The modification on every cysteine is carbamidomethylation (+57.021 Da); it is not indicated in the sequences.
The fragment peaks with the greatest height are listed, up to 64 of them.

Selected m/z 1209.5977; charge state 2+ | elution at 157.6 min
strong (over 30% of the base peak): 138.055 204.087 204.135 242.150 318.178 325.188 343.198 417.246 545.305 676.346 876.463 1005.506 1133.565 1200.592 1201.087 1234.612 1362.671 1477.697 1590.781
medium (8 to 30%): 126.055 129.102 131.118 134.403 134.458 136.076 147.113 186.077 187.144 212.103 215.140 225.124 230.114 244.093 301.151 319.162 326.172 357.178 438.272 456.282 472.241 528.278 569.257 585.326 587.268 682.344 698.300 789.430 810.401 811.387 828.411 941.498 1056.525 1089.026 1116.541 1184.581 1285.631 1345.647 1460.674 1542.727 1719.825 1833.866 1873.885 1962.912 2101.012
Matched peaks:
mz,ion
129.10,y1-H2O
147.11,y1
187.14,internal TI-CO
204.14,y2
212.10,internal QT-H2O
215.14,internal TI
225.12,b2-NH3
230.11,internal QT
242.15,b2
244.09,internal EN
301.15,y3-NH3
318.18,y3
325.19,b3-H2O
326.17,b3-NH3
343.20,b3
357.18,internal IEN
417.25,y4
438.27,b4-H2O
456.28,b4
472.24,internal QTIE
528.28,y5-NH3
545.31,y5
585.33,b5
676.35,y6
682.34,b6-NH3
789.43,y7
810.40,b7-H2O
811.39,b7-NH3
828.41,b7
876.46,y8
941.50,b8
1005.51,y9
1056.53,b9
1089.03,y19^2+
1116.54,y10-NH3
1133.57,y10
1184.58,b10
1200.59,prec-H2O^2+
1201.09,prec-NH3^2+
1234.61,y11
1285.63,b11
1345.65,y12-NH3
1362.67,y12
1460.67,y13-NH3
1477.70,y13
1542.73,b13
1590.78,y14
1719.83,y15
1833.87,y16
1873.89,b16
1962.91,y17
2101.01,b18
What it could be: {"IQTIENELDQTQESLMQVNGK": 0.99}
PTMs: none
Intensity explained: 88%
Bond coverage: 19 of 20
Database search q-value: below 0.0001
Observed mass: 2417.181 Da

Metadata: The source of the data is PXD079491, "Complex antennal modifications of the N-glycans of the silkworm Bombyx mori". The sample under study is from Bombyx mori. The study characterises the N-glycome and N-glycoproteome of the silkworm Bombyx mori larvae and pupae, including virus-susceptible and virus-resistant strains, and finds glucuronylated and phosphorylcholine-modified glycans. The deposited run is a HILIC-enriched tryptic glycopeptide sample used to identify which proteins carry these glycans. Experimental condition: extract: HILIC glycopeptide enrichment, trypsin in-solution digest. The proteins underwent trypsin digestion. Fragmentation was carried out by HCD, with Q Exactive HF as the instrument.